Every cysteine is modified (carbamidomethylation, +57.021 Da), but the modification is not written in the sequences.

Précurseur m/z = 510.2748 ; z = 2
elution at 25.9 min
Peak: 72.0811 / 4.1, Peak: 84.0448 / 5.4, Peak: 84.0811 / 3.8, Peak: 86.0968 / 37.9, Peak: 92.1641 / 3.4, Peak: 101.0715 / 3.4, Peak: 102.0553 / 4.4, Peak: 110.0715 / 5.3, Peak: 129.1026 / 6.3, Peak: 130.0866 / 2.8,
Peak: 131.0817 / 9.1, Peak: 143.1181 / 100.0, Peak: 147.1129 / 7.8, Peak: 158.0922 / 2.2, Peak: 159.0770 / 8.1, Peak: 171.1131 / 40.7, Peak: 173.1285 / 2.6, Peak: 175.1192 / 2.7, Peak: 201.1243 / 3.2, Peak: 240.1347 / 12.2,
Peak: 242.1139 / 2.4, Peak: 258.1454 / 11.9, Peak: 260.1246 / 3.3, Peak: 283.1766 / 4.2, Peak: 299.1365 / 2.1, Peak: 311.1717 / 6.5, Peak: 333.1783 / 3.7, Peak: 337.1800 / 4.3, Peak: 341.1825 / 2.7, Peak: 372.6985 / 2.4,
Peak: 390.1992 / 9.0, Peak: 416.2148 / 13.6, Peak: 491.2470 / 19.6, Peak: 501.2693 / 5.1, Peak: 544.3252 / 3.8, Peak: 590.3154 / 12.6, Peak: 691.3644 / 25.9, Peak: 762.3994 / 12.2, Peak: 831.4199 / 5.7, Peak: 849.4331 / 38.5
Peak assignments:
  147.11 y1 +K
  333.18 y3 +GQ[Deamidated]
  390.20 y4 +G
  491.25 y5 +T
  590.32 y6 +V
  691.36 y7 +T
  762.40 y8 +A
  849.43 y9 +S
  171.11 b2 +GL
  258.15 b3 +S
  129.10 y1-H2O
  130.09 y1-NH3
  337.18 y7-H2O(2+)
  372.70 y8-H2O(2+)
  831.42 y9-H2O
  416.21 y9-H2O(2+)
  240.13 b3-H2O
  311.17 b4-H2O
  143.12 a2
  501.27 precursor-H2O(2+)
  131.08 internal SA-CO
  159.08 internal SA
  173.13 internal LS-CO
  201.12 internal LS
  242.11 internal SAT-H2O
  260.12 internal SAT
  72.08 V immonium
  84.08 K-NH3 immonium
  86.10 L/I immonium
Match: GLSATVTGGQ[Deamidated]K, 98%
Error: +5.4 ppm | Intensity explained: 91% | Cleavages seen: 8 of 10 | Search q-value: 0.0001 | Source protein: Myelin proteolipid protein (Plp1, P60202) | Location: 112-122 | Species: Mus musculus | Observed mass: 1018.535 Da | Residues the ladder does not order: G1-L2, G9-Q10

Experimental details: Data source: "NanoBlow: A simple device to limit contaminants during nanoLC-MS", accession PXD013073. The sample was taken from Mus musculus. Sample details: material: brain tryptic digest; dose: 100 ng peptide injected. The protease here was trypsin. Spectra from Q Exactive, fragmentation method HCD.